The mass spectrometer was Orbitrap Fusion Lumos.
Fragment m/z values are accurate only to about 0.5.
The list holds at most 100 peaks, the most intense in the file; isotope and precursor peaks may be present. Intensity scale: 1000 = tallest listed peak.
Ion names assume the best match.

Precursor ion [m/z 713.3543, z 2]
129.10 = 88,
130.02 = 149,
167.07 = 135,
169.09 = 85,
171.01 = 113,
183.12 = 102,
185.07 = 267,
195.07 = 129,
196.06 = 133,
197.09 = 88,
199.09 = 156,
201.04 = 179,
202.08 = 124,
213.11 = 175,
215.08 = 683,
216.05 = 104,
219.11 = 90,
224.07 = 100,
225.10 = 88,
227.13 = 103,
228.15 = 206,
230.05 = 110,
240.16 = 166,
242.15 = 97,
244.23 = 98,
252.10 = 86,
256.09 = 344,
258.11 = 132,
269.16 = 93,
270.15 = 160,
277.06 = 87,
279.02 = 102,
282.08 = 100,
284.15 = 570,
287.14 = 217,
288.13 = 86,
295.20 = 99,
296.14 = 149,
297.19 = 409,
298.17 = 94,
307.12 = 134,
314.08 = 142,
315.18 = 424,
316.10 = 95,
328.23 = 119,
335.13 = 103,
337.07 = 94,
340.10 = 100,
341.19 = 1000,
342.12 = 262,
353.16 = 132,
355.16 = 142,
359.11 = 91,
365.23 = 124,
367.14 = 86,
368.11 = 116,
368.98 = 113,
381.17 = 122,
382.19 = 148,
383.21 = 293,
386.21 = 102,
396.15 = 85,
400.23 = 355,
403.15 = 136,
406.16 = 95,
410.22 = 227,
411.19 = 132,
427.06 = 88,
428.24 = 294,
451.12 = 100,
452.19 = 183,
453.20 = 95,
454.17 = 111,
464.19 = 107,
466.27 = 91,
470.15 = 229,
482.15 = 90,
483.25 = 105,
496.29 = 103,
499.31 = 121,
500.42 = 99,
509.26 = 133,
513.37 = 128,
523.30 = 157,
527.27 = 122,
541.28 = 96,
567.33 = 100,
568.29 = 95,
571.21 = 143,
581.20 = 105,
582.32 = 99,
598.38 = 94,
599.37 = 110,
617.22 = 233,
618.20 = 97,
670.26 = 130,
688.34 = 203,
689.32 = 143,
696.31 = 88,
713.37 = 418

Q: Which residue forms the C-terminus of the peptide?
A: V = valine.

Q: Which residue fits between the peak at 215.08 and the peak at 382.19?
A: The separation is 167.11, consistent with serine (S) with phosphorylation at residue mass 167.00.

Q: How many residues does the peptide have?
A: 14 residues in total.

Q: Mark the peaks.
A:
b2: 171.01
y2: 215.08
b3: 228.15
y3-H3PO4: 284.15
b4-H2O: 297.19
b4: 315.18
y4-H3PO4: 341.19
y3: 382.19
a5: 400.23
b5-H2O: 410.22
b5: 428.24
y5-H3PO4: 470.15
a6: 513.37
b6-H2O: 523.30
b6: 541.28
y6-H3PO4: 617.22
y6-H3PO4 isotope: 618.20
y7-H3PO4: 688.34

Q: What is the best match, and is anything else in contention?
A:
  LGGSLIVAFEGS(ph)PV, firm

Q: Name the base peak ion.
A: The ion y4-H3PO4 accounts for m/z 341.19: the last 4 residues (GSPV), charge 1+ after loss of phosphoric acid.